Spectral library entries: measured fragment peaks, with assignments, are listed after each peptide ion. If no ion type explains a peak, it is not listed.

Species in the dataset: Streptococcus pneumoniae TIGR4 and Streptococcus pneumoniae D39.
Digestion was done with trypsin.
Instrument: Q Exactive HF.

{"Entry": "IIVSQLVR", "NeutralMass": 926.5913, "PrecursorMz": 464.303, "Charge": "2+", "mz": [72.081,86.097,101.071,158.092,175.119,185.164,187.106,199.180,213.161,216.098,227.175,257.162,274.188,297.157,315.167,329.180,370.243,387.269,498.309,515.331,602.360,684.401,701.429,814.507], "RelativeIntensity": [0.08,1.00,0.04,0.01,0.12,0.05,0.01,0.82,0.03,0.03,0.27,0.03,0.03,0.02,0.04,0.04,0.03,0.04,0.01,0.04,0.20,0.01,0.43,0.03], "ann": ["imm(V)","imm(L/I)","imm(Q)","y1-NH3","y1","IV-CO internal","VS internal","a2","IV internal","SQ internal","b2","y2-NH3","y2","VSQ-H2O internal","VSQ internal","SQL internal","y3-NH3","y3","y4-NH3","y4","y5","y6-NH3","y6","y7"]}
Probability: 0.99

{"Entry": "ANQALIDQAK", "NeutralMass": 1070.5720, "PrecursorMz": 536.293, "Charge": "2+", "mz": [86.097,101.071,129.102,147.111,169.059,186.088,243.107,244.092,297.118,314.147,329.179,346.207,357.176,434.744,461.238,574.329,687.402,758.448], "RelativeIntensity": [0.89,0.94,0.31,0.31,0.44,0.69,0.18,0.22,0.38,0.45,0.30,0.31,0.24,0.21,1.00,0.71,0.49,0.40], "ann": ["imm(L/I)","imm(Q)","y1-H2O","y1","b2-NH3","b2","NQ internal","DQ internal","b3-NH3","b3","y3-NH3","y3","IDQ internal","y8-H2O++","y4","y5","y6","y7"]}
Probability: 0.99

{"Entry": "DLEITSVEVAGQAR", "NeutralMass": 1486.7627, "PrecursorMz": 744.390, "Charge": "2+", "mz": [175.116,201.124,215.139,229.119,358.158,431.230,502.266,601.341,730.382,829.443,916.482,1017.526], "RelativeIntensity": [0.13,1.00,0.14,0.77,0.50,0.21,0.21,0.39,0.44,0.28,0.44,0.86], "ann": ["y1","a2","IT internal","b2","b3","y4","y5","y6","y7","y8","y9","y10"]}
Probability: 0.99